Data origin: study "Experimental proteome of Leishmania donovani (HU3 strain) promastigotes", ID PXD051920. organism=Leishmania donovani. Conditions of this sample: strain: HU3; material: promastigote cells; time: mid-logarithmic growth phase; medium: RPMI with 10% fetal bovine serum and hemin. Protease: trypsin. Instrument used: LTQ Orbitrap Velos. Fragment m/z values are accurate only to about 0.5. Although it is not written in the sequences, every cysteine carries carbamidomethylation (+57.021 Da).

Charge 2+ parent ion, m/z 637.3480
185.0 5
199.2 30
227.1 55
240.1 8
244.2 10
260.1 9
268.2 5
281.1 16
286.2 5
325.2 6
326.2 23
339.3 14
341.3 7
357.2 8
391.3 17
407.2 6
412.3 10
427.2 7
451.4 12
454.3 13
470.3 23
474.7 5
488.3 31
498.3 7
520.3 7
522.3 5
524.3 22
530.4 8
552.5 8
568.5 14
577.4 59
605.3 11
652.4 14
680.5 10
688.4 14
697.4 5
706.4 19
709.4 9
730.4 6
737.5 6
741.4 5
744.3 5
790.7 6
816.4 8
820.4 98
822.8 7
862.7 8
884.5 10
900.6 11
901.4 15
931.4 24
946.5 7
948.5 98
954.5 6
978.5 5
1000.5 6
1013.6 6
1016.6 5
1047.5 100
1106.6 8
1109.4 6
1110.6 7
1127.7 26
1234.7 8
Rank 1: LLVQNQ(+0.98)GEMIK
Confidence: 95%
Alternatives: none close
Molecular formula: C55H96N14O18S; Calculated monoisotopic mass: 1272.6748 Da; Measured neutral mass: 1272.681 Da; Residues the ladder does not order: none
Peak annotations: [(199.2, "a(2)"), (227.1, "b(2)"), (260.1, "y(2)"), (326.2, "b(3)"), (391.3, "y(3)"), (454.3, "b(4)"), (474.7, "y(8)^2"), (520.3, "y(4)"), (524.3, "y(9)^2"), (568.5, "b(5)"), (577.4, "y(5)"), (680.5, "b(6)-NH3"), (688.4, "y(6)-H2O"), (697.4, "b(6)"), (706.4, "y(6)"), (737.5, "b(7)-NH3"), (820.4, "y(7)"), (931.4, "y(8)-NH3"), (948.5, "y(8)"), (1047.5, "y(9)"), (1110.6, "b(10)-NH3"), (1127.7, "b(10)")]